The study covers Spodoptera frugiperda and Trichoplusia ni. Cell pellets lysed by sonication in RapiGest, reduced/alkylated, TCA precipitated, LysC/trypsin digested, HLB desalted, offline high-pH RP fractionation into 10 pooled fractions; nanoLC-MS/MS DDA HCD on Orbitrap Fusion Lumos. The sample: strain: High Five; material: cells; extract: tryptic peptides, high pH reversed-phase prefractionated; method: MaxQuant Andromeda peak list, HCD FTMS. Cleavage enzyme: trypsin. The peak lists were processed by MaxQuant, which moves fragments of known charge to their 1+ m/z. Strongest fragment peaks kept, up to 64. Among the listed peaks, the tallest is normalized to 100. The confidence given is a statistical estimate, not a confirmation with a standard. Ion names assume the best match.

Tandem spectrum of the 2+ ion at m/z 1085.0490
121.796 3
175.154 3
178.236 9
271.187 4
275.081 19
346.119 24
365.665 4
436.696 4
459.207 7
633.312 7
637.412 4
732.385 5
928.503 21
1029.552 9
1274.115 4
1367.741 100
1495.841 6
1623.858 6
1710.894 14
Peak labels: 633.312 = y6, 732.385 = y7, 928.503 = y9, 1029.552 = y10, 1367.741 = y13, 1623.858 = y15, 1710.894 = y16, 275.081 = b2, 346.119 = b3, 459.207 = b4
Candidate peptides: {"NC(cam)ALSQQPLQTPVVAC(cam)GLGR": "probable"}
Calculated mass: 2168.0830 Da | Species: Trichoplusia ni | Measured neutral mass: 2168.083 Da